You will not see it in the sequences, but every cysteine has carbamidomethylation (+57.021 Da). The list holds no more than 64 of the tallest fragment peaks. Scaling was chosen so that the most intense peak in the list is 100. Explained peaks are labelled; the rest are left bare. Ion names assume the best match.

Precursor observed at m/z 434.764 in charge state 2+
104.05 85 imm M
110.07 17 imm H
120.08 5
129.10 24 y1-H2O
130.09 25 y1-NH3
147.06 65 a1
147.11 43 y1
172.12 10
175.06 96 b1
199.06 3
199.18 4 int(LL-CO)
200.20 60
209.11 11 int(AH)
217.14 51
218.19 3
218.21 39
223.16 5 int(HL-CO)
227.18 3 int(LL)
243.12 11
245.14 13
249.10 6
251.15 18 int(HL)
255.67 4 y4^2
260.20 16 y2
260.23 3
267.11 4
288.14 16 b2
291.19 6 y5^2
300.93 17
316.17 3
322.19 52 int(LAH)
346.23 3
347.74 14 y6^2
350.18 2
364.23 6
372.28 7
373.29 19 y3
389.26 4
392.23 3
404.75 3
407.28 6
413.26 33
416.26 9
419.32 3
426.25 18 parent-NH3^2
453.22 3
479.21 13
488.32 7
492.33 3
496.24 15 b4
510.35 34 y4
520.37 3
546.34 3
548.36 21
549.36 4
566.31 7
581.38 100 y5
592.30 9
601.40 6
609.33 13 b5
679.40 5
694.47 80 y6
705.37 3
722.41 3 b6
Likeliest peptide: (carb)-MLAHLLK [highly likely, 90%]
PTMs: carbamylation on the N-terminus
Molecular formula: C39H69N11O9S
Monoisotopic mass: 867.5000 Da
Matched intensity: 67%
Bond coverage: 6 of 6

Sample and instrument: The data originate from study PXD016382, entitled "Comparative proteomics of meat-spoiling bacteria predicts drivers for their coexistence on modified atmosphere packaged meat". Sample conditions: material: bacterial cells; medium: meat simulation medium; time: exponential growth phase. The digest was prepared with trypsin. Instrument: Q Exactive HF-X (fragmentation by HCD).